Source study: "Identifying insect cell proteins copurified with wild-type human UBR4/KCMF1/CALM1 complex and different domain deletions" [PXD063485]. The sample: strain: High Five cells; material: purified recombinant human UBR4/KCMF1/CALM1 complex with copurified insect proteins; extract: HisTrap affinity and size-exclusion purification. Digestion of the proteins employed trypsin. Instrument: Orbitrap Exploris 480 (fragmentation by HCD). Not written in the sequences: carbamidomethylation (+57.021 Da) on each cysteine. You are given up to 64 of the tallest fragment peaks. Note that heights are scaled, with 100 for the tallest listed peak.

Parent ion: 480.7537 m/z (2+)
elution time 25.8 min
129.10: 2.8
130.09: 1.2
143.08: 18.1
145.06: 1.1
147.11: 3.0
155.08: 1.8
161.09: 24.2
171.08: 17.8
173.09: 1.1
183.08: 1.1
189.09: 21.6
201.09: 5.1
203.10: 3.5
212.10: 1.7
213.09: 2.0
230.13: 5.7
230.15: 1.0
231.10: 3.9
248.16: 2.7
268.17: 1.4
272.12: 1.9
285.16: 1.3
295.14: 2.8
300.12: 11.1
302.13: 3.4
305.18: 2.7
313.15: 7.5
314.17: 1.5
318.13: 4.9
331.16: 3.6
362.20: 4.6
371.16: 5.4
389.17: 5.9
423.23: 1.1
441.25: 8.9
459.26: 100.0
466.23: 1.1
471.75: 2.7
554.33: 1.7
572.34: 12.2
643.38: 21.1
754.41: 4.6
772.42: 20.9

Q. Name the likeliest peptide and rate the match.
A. STEAIPGGTK, very high, 99%

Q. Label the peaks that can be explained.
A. 129.10 (y1-H2O), 130.09 (y1-NH3), 147.11 (y1), 155.08 (internal PG), 161.09 (a2), 171.08 (b2-H2O), 173.09 (internal EA-CO), 183.08 (internal EA-H2O), 189.09 (b2), 201.09 (internal EA), 203.10 (internal TE-CO), 212.10 (internal PGG), 213.09 (internal TE-H2O), 230.13 (y5^2), 230.15 (y2-H2O), 231.10 (internal TE), 248.16 (y2), 268.17 (internal IPG), 300.12 (b3-H2O), 302.13 (internal TEA), 305.18 (y3), 313.15 (internal PGGT), 314.17 (internal EAI), 318.13 (b3), 362.20 (y4), 371.16 (b4-H2O), 389.17 (b4), 441.25 (y5-H2O), 459.26 (y5), 471.75 (p-H2O^2), 554.33 (y6-H2O), 572.34 (y6), 643.38 (y7), 754.41 (y8-H2O), 772.42 (y8)

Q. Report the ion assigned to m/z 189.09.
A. The ion at m/z 189.09 is b2, corresponding to the first 2 residues (ST), charge 1+.